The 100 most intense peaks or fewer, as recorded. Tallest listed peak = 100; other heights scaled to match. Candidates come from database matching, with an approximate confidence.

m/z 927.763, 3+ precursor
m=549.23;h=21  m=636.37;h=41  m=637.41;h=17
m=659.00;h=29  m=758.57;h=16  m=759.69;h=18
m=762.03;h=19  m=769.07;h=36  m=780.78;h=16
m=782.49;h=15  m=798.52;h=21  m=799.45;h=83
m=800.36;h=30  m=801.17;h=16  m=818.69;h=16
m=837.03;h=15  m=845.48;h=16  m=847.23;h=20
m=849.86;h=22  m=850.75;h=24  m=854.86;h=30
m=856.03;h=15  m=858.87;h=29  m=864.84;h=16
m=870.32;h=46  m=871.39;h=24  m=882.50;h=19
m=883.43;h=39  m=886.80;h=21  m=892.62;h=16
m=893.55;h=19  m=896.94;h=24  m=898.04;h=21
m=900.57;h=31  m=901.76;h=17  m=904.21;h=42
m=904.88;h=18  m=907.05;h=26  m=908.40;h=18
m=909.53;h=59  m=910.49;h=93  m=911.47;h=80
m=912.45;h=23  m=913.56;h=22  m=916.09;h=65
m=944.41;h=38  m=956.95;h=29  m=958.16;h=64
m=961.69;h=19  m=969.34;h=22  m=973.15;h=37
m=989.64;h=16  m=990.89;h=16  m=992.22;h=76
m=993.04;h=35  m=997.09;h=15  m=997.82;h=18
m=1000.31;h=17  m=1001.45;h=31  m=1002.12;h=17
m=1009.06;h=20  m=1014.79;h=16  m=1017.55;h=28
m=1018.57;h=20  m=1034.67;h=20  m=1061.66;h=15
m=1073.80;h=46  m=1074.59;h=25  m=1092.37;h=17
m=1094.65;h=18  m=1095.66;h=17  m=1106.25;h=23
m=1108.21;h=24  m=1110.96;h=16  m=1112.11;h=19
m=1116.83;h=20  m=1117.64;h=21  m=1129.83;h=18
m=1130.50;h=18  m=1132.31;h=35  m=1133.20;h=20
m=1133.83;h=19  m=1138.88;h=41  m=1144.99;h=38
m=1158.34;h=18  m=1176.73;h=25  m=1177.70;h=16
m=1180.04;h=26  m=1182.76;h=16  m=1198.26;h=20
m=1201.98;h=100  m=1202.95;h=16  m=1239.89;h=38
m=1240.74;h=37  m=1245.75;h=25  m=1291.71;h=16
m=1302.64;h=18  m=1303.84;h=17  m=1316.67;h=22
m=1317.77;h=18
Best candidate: ESIVM(ox)DPTTAALAYGLDFAYSNMER, probability 90%
Modified residues: oxidation on M5
Elemental formula: C121H185N29O42S2
Calculated mass: 2780.2673 Da
Matched intensity: 23%
Bonds covered: 9 of 24
Observed mass: 2780.267 Da
Ions assigned: 549.23 y_4, 636.37 y_5, 637.41 y_5 isotope, 659.00 b_13^2, 769.07 b_15^2 or y_13^2, 799.45 y_6, 800.36 y_6 isotope, 870.32 y_7, 992.22 b_19^2, 1017.55 y_8, 1018.57 y_8 isotope, 1073.80 b_20^2, 1132.31 y_9, 1133.20 y_9 isotope, 1239.89 b_23^2, 1302.64 y_11, 1303.84 y_11 isotope, 1316.67 b_13, 1317.77 b_13 isotope

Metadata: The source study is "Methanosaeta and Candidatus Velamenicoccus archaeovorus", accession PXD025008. Conditions of this sample: run type: fraction series; organism: Methanosaeta and Candidatus Velamenicoccus archaeovorus (enrichment culture); material: cells; medium: methanogenic medium with limonene as carbon source; fraction: gel slice 01. Proteins were cut into peptides with trypsin. Instrument and fragmentation method: LTQ Orbitrap Velos, CID. Low-resolution MS/MS; allow 0.5 m/z on fragment masses.